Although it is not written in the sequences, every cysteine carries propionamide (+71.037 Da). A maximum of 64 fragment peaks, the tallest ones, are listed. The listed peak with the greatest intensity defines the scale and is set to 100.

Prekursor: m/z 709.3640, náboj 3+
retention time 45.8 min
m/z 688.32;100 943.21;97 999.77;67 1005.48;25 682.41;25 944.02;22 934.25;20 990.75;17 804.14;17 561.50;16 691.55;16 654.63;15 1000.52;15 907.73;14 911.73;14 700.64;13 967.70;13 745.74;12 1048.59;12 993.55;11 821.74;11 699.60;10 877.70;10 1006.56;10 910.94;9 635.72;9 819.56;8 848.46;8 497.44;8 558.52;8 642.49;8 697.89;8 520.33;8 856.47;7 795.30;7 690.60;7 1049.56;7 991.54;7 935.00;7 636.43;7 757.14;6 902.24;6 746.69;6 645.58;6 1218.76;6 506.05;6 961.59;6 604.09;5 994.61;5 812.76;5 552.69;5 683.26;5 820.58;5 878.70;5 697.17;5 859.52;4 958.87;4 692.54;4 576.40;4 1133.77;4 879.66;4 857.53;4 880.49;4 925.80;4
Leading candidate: KIAGDELEHQGELADM(ox)IIK
Estimated probability: 99%
PTMs: oxidation on M16
Chemical formula: C91H152N24O32S
Monoisotopic mass: 2125.0725 Da
Mass error: -1.1 ppm
Matched intensity: 64%
Cleavages seen: 12 of 18
Neutral mass: 2125.070 Da
Order taken from the database: G4-D5, G11-E12, L13-D15, I17-K19
Peak labels:
m/z 688.32;100 [y(6)-H2O] 943.21;97 [y(17)++] 999.77;67 [y(18)++] 1005.48;25 [y(9)] 682.41;25 [?] 944.02;22 [?] 934.25;20 [b(17)++ or y(17)-H2O++] 990.75;17 [b(18)++ or y(18)-H2O++] 804.14;17 [b(15)++] 561.50;16 [b(10)++] 691.55;16 [y(12)-H2O++] 654.63;15 [b(12)++] 1000.52;15 [?] 907.73;14 [y(16)++] 911.73;14 [?] 700.64;13 [y(12)++] 967.70;13 [?] 745.74;12 [?] 1048.59;12 [?] 993.55;11 [b(9)] 821.74;11 [y(14)++] 699.60;10 [?] 877.70;10 [b(16)++] 1006.56;10 [y(9) iso1] 910.94;9 [?] 635.72;9 [y(11)++] 819.56;8 [y(7)] 848.46;8 [?] 497.44;8 [b(9)++] 558.52;8 [?] 642.49;8 [?] 697.89;8 [?] 520.33;8 [y(4)] 856.47;7 [b(8)] 795.30;7 [?] 690.60;7 [?] 1049.56;7 [?] 991.54;7 [?] 935.00;7 [?] 636.43;7 [?] 757.14;6 [y(13)++] 902.24;6 [?] 746.69;6 [?] 645.58;6 [?] 1218.76;6 [?] 506.05;6 [?] 961.59;6 [?] 604.09;5 [?] 994.61;5 [b(9) iso1] 812.76;5 [?] 552.69;5 [?] 683.26;5 [?] 820.58;5 [y(7) iso1] 878.70;5 [?] 697.17;5 [?] 859.52;4 [?] 958.87;4 [?] 692.54;4 [?] 576.40;4 [?] 1133.77;4 [y(10)] 879.66;4 [?] 857.53;4 [b(8) iso1] 880.49;4 [?] 925.80;4 [?]

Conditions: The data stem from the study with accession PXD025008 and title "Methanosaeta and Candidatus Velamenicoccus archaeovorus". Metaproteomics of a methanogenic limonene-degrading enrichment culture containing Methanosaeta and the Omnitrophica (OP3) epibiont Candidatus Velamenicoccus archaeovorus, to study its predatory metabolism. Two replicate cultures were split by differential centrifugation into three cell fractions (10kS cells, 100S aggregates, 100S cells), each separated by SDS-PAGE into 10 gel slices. The sample: run type: fraction series; organism: Methanosaeta and Candidatus Velamenicoccus archaeovorus (enrichment culture); material: cells; medium: methanogenic medium with limonene as carbon source; extract: 10 000 S pellet (10kS cells); fraction: gel slice 10. The digest was prepared with trypsin. The instrument was LTQ Orbitrap Velos, and the fragmentation method was CID. Fragment tolerance: 0.5 m/z.